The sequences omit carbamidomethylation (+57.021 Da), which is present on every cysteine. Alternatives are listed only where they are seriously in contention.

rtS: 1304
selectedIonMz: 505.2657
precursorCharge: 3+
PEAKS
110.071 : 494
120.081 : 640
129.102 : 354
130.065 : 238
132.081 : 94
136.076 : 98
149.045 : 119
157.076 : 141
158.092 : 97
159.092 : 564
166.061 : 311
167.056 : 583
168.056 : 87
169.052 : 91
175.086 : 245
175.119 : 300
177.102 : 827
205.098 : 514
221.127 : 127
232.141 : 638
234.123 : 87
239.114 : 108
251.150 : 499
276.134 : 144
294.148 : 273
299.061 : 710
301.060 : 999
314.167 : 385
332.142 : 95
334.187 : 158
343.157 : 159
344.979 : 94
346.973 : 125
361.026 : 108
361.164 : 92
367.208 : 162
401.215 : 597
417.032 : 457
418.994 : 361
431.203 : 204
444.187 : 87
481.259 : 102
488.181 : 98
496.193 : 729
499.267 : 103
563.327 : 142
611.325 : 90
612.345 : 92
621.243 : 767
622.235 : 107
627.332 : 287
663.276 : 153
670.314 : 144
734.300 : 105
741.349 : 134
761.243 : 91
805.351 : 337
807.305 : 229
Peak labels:
- 294.148: y2 +M[+15.9949]K
- 431.203: y3 +H
- 627.332: y5 +PV
- 314.167: y5^2+
- 251.150: b2 +IH
- 499.267: b4 +TF
- 612.345: b5 +I
- 129.102: y1-H2O
- 367.208: y3-CH4SO
- 563.327: y5-CH4SO
- 334.187: b3-H2O
- 481.259: b4-H2O
- 110.071: immonium H
- 120.081: immonium F
Proposed sequence: IHTFISTSPVHM[+15.9949]K
ID confidence: very strong, 99%
Error: -0.4 ppm | Share of listed intensity explained: 24% | Taxon: Caulobacter vibrioides | Order not fixed by the main ion series: I1-H2, T3-F4, S6-S8, P9-V10, M12-K13

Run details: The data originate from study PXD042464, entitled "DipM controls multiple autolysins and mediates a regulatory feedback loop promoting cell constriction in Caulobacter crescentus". organism=Caulobacter vibrioides. Experimental condition: strain: NA1000 derivative; material: cells; extract: anti-FLAG co-immunoprecipitation after formaldehyde crosslinking. Digestion was done with trypsin. Acquisition details: instrument Q Exactive Plus, fragmentation HCD.